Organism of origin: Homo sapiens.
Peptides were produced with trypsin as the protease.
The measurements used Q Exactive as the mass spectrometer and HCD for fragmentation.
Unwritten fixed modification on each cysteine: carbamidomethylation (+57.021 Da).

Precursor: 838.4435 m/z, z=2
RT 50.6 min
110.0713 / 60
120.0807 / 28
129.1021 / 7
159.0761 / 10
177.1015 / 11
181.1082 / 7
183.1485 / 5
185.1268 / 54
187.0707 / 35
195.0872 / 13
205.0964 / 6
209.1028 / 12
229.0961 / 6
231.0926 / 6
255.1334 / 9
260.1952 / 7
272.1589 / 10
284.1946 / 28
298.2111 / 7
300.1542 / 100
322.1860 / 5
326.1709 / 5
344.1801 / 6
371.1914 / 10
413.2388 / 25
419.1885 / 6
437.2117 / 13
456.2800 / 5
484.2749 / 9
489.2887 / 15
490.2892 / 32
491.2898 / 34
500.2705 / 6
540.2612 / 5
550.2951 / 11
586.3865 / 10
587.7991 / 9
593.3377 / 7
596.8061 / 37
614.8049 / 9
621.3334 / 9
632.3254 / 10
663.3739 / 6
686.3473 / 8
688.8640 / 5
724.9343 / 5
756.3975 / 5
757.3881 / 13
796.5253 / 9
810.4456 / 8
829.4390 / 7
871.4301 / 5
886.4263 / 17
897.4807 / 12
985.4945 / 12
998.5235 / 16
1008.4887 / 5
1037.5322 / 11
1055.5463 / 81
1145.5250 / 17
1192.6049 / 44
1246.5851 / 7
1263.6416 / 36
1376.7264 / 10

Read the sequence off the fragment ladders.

The 2+ precursor ion, m/z 838.4435, has neutral mass 1674.872 Da.

y series, C-terminal residue first, counted from water plus a proton (19.018):
y1 185.1268: +166.1090 = R(+10.01)
y3 437.2117: +252.0849 = a gap (could be D + H, in either order)
y4 550.2951: +113.0834 = L/I
y5 663.3739: +113.0788 = L/I
y6 810.4456: +147.0717 = F
y7 897.4807: +87.0351 = S
y8 998.5235: +101.0428 = T
y9 1055.5463: +57.0228 = G
y10 1192.6049: +137.0586 = H
y11 1263.6416: +71.0367 = A
Subtracting the last y ion from MH+: 412.24 = a stretch of undetermined residues

The b ladder begins at 1.007 (a proton) and is read from the N-terminus:
b 187.0707: +186.0634 = a gap (could be W, or A + D, or E + G, in either order)
b 300.1542: +113.0835 = L/I
b 413.2388: +113.0846 = L/I
b 484.2749: +71.0361 = A
b 621.3334: +137.0585 = H
b 1376.7264: +755.3930 = a stretch of undetermined residues
How far from the last b ion to MH+ minus water? 281.14 = a stretch of undetermined residues

The complement of y 437.2117 lies 137.05 from b 1376.7264: H
The complement of y 185.1268 lies 115.03 from b 1376.7264: D

That gives (186.0634 Da)LLAHGTSFLLHDR[Label:13C(6)15N(4)]; these steps do not settle the rest. Read L as L or I.

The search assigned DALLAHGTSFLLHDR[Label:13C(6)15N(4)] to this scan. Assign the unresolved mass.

Gap 186.0634 -> DA (186.064)
The whole peptide comes to 1674.872 Da, against 1674.872 measured.

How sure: firm, 99%
Ion assignments: 185.1268 y1+ | 437.2117 y3+ | 550.2951 y4+ | 663.3739 y5+ | 810.4456 y6+ | 897.4807 y7+ | 998.5235 y8+ | 1055.5463 y9+ | 1192.6049 y10+ | 596.8061 y10++ | 1263.6416 y11+ | 632.3254 y11++ | 187.0707 b2+ | 300.1542 b3+ | 413.2388 b4+ | 484.2749 b5+ | 621.3334 b6+ | 1376.7264 b13+ | 688.8640 b13++ | 1037.5322 y9-H2O+ | 587.7991 y10-H2O++ | 159.0761 a2+ | 272.1589 a3+ | 456.2800 a5+ | 593.3377 a6+ | 829.4390 prec-H2O++ | 181.1082 internal AH-CO | 195.0872 internal HG | 209.1028 internal AH | 298.2111 internal ALL | 322.1860 internal LAH | 110.0713 imm(H) | 120.0807 imm(F)